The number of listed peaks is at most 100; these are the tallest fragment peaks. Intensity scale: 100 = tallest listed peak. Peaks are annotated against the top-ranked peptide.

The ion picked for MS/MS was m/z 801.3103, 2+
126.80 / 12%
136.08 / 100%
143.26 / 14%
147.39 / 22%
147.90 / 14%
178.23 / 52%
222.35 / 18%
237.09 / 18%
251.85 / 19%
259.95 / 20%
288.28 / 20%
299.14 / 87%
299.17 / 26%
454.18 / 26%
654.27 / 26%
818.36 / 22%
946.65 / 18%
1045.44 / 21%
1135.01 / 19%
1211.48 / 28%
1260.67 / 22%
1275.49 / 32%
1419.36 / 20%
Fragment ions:
y3+ 454.18
y5+ 654.27
y8+ 1045.44
y10+ 1275.49
a2+ 299.14
immonium Y 136.08
Proposed sequence: YYDDYDLAEM[Oxidation]C[Carbamidomethyl]K [0.90]
Modified residues: oxidation on M10 and carbamidomethylation on C11
Elemental formula: C69H96N14O26S2
Cleavages seen: 4 of 11
Order not shown by the fragments: Y5-L7, A8-E9, M10-K12

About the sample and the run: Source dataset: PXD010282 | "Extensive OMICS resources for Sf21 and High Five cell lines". Species listed for the study: Spodoptera frugiperda and Trichoplusia ni. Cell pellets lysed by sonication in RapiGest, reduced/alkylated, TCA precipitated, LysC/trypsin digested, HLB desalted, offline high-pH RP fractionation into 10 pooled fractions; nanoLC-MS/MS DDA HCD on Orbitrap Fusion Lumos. Recorded for this sample: strain: High Five; material: cells; extract: tryptic peptides, high pH reversed-phase prefractionated; method: MaxQuant Andromeda peak list, HCD FTMS. Enzyme used for proteolysis: trypsin. The peak lists were processed by MaxQuant, which moves fragments of known charge to their 1+ m/z.